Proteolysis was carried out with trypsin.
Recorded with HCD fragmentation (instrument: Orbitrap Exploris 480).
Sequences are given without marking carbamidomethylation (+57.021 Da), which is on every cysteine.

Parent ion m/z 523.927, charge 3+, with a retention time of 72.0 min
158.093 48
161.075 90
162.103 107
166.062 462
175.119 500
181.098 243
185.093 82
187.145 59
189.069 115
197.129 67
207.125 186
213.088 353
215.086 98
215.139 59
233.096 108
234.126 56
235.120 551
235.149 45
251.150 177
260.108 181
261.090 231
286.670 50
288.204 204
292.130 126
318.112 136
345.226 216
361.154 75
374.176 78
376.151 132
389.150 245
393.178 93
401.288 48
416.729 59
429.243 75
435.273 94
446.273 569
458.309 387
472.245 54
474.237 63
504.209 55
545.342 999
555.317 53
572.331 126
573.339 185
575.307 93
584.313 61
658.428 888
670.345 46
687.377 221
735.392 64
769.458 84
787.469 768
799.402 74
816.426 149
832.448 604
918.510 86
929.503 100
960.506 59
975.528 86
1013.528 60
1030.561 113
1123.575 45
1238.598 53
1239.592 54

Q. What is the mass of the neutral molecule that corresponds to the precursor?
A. Applying (m/z − 1.00728) × 3 yields 1568.759 Da.

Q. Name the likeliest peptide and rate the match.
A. PHPDYQPYHFLR (prob. 99%)

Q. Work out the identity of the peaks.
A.
- 158.093: y1-NH3
- 175.119: y1
- 207.125: a2
- 235.120: b2
- 286.670: y4²⁺
- 288.204: y2
- 361.154: b6-NH3²⁺
- 376.151: internal PDY
- 416.729: y6²⁺
- 435.273: y3
- 472.245: y7-NH3²⁺
- 504.209: internal PDYQ
- 572.331: y4
- 735.392: y5
- 832.448: y6
- 960.506: y7
- 1123.575: y8
- 1238.598: y9
- 1239.592: y9 M+1

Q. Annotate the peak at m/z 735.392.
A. At m/z 735.392: y5, corresponding to the last 5 residues (YHFLR), charge 1+.

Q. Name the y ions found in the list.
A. y1, y2, y3, y4, y5, y6, y7, y8 and y9.